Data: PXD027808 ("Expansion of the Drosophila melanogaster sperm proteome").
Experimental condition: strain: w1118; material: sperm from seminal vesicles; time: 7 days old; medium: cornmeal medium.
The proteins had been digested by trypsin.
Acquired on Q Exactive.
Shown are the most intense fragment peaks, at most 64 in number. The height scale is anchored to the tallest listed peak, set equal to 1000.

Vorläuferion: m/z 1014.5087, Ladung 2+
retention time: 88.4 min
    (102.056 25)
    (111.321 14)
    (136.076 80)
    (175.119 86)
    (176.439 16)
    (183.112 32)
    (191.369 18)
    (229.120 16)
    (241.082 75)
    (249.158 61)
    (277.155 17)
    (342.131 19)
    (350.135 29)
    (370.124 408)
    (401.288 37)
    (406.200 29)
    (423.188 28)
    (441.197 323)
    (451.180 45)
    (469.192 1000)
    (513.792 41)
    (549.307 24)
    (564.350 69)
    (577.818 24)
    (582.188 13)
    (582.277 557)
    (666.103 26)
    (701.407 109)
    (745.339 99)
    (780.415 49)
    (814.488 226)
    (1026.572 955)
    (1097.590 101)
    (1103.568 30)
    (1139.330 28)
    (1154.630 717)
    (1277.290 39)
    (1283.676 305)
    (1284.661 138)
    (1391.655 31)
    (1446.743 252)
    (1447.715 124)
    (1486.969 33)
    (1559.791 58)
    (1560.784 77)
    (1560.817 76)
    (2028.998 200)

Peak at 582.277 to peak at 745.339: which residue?
The difference is 163.062, which corresponds to tyrosine (Y), residue mass 163.063.

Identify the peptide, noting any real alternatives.
[Gln->pyro-Glu]-QEEVLYEGAPDLHYLLR, very strong

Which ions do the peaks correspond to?
y1	175.119
y3	401.288
y4	564.350
y5	701.407
y6	814.488
y8	1026.572
y8^2	513.792
y9^2	549.307
y10	1154.630
y10^2	577.818
y11	1283.676
y12	1446.743
y13^2	780.415
b2	241.082
b3	370.124
b4	469.192
b5	582.277
b6	745.339
b4-H2O	451.180
a3	342.131
a4	441.197
EV internal	229.120
LY-CO internal	249.158
LY internal	277.155
YEG internal	350.135
LYE internal	406.200
imm. E	102.056
imm. Y	136.076

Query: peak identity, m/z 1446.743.
That's y12 at m/z 1446.743, in other words the last 12 residues (YEGAPDLHYLLR), charge 1+.

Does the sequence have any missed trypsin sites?
There are none.